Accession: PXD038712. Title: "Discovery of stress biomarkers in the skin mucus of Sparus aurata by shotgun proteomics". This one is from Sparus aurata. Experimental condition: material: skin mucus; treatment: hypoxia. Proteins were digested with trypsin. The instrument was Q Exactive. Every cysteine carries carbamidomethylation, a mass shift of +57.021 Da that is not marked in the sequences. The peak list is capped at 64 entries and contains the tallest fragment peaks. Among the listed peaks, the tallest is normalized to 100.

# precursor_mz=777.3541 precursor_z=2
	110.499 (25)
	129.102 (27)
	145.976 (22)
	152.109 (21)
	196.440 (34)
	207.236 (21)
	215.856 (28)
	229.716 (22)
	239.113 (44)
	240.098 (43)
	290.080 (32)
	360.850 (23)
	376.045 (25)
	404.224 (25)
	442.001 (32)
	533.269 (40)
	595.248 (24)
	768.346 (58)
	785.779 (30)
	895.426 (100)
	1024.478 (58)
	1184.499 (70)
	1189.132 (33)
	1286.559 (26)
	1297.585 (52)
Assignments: 404.224 is y4; 533.269 is y5; 895.426 is y8; 1024.478 is y9; 1184.499 is y10; 1297.585 is y11; 239.113 is b2-H2O; 240.098 is b2-NH3; 768.346 is p-H2O 2+; 290.080 is int CE
Proposed peptides:
#1 QQICEAYQEATGR, confident
Modified residues: only the fixed ones
Molecular formula: C63H100N20O24S
Monoisotopic mass: 1552.6940 Da
Precursor mass error: -0.2 ppm
Matched intensity: 57%
Backbone bonds with an ion: 6 of 12
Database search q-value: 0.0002
From protein: Annexin (ANXA3, A0A671XI51)
Protein's organism: Sparus aurata
Measured neutral mass: 1552.694 Da
Order not shown by the fragments: A6-Q8, A10-R13